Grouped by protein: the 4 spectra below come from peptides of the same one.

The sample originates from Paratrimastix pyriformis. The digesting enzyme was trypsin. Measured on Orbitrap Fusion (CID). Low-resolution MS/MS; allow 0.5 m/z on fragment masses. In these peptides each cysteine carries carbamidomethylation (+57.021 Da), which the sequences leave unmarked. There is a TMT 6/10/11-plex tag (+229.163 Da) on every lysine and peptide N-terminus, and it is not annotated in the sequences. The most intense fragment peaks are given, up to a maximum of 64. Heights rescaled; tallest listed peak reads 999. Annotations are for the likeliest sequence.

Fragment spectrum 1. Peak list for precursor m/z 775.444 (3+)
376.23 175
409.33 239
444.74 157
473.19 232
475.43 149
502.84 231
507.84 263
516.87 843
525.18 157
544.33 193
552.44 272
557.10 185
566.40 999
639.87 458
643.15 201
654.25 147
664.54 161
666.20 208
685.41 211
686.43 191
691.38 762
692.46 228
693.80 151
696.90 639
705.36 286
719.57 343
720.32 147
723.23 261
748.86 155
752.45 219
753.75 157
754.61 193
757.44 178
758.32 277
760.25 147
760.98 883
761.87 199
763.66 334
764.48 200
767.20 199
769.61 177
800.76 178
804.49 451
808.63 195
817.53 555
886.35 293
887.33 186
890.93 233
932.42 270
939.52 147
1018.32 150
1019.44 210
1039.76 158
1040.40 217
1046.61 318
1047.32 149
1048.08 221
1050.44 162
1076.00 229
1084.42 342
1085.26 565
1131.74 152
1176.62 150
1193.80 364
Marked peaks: [(409.33, "b3++"), (516.87, "b6++"), (544.33, "y4"), (566.40, "b7++"), (639.87, "b8++"), (691.38, "y5"), (692.46, "y5 isotope"), (696.90, "b9++"), (754.61, "y13++"), (760.98, "b10++"), (769.61, "precursor-H2O+++"), (804.49, "y6"), (808.63, "b11-H2O++"), (817.53, "b3 or b11++"), (890.93, "b12++"), (932.42, "y7"), (1046.61, "y8"), (1131.74, "b7"), (1176.62, "y9-NH3"), (1193.80, "y9")]
Interpretation: KTEAGSVFNQIFQQLR [99%]

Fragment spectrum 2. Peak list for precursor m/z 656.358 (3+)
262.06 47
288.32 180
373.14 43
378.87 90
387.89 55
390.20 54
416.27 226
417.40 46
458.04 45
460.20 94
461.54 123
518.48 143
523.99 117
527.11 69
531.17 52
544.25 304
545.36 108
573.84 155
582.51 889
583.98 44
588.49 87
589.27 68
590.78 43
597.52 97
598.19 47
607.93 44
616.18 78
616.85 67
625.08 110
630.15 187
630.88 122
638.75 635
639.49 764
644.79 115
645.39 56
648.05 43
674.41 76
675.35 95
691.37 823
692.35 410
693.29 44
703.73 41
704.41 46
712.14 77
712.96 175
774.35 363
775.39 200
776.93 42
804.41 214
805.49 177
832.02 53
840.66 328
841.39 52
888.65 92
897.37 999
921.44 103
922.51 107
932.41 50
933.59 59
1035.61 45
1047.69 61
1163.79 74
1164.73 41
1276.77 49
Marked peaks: [(288.32, "y2"), (416.27, "y3"), (417.40, "y3 isotope"), (460.20, "b2"), (461.54, "b7++"), (518.48, "b8++"), (523.99, "y8++"), (531.17, "b3"), (544.25, "y4"), (545.36, "y4 isotope"), (582.51, "b9++"), (597.52, "y9++"), (638.75, "b10++"), (674.41, "y5-NH3"), (675.35, "b5"), (691.37, "y5"), (692.35, "y5 isotope"), (774.35, "b6"), (775.39, "b6 isotope"), (804.41, "y6"), (840.66, "b13++"), (897.37, "b14++"), (921.44, "b7"), (932.41, "y7"), (1035.61, "b8"), (1276.77, "b10")]
Interpretation: TEAGSVFNQIFQQLR [99%]

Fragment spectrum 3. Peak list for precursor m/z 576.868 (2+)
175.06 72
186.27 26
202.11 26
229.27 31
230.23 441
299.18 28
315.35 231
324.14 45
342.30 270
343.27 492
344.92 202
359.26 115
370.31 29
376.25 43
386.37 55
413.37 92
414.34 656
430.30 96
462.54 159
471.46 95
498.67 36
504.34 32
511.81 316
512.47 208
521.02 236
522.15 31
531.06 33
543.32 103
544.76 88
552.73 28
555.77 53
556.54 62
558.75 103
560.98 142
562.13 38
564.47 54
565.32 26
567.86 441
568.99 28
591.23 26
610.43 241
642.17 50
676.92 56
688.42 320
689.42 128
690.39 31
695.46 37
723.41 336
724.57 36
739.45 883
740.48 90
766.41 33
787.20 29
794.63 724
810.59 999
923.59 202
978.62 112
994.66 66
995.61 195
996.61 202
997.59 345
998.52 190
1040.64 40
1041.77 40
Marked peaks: [(175.06, "y1"), (315.35, "a1"), (342.30, "y3-NH3"), (343.27, "b1"), (359.26, "y3"), (370.31, "y7++"), (386.37, "a2"), (414.34, "b2"), (430.30, "y4"), (543.32, "y5"), (567.86, "precursor-H2O++"), (610.43, "b4"), (723.41, "b5"), (724.57, "b5 isotope"), (739.45, "y7"), (740.48, "y7 isotope"), (794.63, "b6"), (810.59, "y8"), (978.62, "b8")]
Interpretation: IAPVLAPSR [99%]

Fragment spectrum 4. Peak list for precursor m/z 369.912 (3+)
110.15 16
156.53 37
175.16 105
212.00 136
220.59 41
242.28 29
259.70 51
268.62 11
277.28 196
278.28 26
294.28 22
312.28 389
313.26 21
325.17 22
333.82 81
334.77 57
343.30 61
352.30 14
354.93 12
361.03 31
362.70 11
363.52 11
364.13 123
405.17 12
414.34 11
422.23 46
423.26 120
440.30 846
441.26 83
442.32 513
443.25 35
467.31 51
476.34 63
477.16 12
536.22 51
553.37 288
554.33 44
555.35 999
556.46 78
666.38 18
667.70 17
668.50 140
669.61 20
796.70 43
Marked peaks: [(110.15, "immonium H"), (175.16, "y1"), (220.59, "y3++"), (277.28, "y4++"), (294.28, "y2-H2O"), (312.28, "y2"), (333.82, "y5++"), (343.30, "b1"), (364.13, "precursor-H2O+++"), (422.23, "y3-H2O"), (423.26, "y3-NH3"), (440.30, "y3"), (441.26, "y3 isotope"), (442.32, "b2"), (443.25, "b2 isotope"), (467.31, "b6++"), (553.37, "y4"), (554.33, "y4 isotope"), (555.35, "b3"), (556.46, "b3 isotope"), (668.50, "b4"), (669.61, "b4 isotope"), (796.70, "b5")]
Interpretation: LVLLQHR [99%]

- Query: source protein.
  Hect e3 ubiquitin (PAPYR_5611, A0ABQ8UHC6).